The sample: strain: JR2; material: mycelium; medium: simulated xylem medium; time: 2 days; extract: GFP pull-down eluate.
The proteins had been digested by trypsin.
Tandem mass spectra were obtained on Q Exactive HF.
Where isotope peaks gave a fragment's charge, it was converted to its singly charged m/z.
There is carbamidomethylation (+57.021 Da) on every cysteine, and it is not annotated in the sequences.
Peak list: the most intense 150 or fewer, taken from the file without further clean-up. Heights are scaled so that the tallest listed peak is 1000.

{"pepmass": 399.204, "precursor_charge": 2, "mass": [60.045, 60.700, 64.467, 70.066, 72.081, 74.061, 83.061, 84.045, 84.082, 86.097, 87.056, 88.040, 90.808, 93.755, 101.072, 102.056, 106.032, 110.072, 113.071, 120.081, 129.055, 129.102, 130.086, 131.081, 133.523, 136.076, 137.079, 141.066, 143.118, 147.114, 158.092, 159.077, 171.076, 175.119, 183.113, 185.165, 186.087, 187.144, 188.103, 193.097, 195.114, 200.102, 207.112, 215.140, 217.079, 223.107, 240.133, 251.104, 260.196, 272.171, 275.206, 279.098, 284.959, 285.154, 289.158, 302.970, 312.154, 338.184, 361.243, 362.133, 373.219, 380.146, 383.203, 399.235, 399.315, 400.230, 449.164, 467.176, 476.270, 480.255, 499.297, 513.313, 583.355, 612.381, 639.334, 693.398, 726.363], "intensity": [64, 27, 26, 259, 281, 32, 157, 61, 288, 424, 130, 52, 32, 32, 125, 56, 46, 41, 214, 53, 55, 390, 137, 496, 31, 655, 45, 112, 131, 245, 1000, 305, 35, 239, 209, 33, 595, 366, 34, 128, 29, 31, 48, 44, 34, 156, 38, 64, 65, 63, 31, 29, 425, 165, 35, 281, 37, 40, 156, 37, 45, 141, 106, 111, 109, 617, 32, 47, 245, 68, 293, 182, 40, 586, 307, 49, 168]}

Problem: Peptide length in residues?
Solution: The peptide is 7 residues long.

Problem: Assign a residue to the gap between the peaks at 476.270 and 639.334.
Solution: The interval measures 163.064 and matches tyrosine (Y), residue mass 163.063.

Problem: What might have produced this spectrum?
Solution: ASYDTIK
Est. probability: 99%

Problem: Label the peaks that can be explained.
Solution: imm. S at 60.05; imm. T at 74.06; imm. K-NH3 at 84.08; imm. L/I at 86.10; imm. D at 88.04; y1-H2O at 129.10; y1-NH3 at 130.09; a2 at 131.08; imm. Y at 136.08; imm. Y M+1 at 137.08; b2-H2O at 141.07; y1 at 147.11; b2 at 159.08; y2 at 260.20; y3 at 361.24; internal YDT-H2O at 362.13; internal YDT at 380.15; internal SYDT at 467.18; y4 at 476.27; y5 at 639.33; y6 at 726.36

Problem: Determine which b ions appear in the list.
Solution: b2.

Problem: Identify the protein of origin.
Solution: Glyceraldehyde-3-phosphate dehydrogenase (BJF96_g223, A0A2J8EG89), residues 253 to 259.

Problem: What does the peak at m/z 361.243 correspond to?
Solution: That's y3 at m/z 361.243, in other words the last 3 residues (TIK), charge 1+.

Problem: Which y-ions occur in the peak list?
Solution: y1, y2, y3, y4, y5 and y6.